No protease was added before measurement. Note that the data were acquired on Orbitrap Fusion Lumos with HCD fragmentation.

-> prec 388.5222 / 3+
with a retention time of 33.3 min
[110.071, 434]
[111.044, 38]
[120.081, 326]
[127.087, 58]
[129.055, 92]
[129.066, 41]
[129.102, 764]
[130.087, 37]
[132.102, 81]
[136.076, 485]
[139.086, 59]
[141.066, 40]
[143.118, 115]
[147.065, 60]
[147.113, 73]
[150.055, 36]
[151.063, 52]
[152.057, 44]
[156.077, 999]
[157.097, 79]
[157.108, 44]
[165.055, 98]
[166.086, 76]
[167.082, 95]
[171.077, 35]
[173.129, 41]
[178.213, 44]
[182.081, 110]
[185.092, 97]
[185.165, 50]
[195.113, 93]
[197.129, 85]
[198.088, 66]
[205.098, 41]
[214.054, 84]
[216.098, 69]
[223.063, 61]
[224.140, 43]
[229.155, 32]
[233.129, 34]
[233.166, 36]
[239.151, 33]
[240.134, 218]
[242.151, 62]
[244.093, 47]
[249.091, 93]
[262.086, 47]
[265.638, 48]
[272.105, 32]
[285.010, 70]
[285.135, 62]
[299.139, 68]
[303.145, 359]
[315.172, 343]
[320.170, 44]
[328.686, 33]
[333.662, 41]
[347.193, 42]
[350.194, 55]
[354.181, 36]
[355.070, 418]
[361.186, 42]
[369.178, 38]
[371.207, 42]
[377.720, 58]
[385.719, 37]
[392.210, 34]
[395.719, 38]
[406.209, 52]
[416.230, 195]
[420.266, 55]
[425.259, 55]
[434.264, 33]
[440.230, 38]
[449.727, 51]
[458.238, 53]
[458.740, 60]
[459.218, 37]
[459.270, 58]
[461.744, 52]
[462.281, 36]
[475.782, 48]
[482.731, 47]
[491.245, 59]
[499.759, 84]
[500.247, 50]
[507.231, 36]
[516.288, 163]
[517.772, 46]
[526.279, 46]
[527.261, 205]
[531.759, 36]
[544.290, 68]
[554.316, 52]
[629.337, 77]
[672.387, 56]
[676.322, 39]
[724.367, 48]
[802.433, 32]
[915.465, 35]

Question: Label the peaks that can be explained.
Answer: imm(H) at 110.071; imm(F) at 120.081; y1 at 156.077; b2-CH4SO at 185.092; b2 at 249.091; y2-H2O at 285.135; y2 at 303.145; y6-H2O^2 at 392.210; y3 at 416.230; y7-NH3^2 at 449.727; y7^2 at 458.238; y7^2+i at 458.740; y8-CH4SO^2 at 499.759; NEKQ internal at 500.247; y4-H2O at 526.279; y4-NH3 at 527.261; y8^2 at 531.759; y4 at 544.290; y5 at 672.387; y7 at 915.465

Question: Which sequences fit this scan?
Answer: TM(ox)NEKQLFH 99%

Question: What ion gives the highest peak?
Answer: The ion y1 accounts for m/z 156.077: the last residue (H), charge 1+.

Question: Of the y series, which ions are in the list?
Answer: y1, y2, y3, y4, y5, y7 and y8.

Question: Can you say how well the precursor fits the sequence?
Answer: Calc. m/z 388.5220, error +0.6 ppm.

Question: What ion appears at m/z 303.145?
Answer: m/z: 303.145 | Ion: y2 | Description: the last 2 residues (FH), charge 1+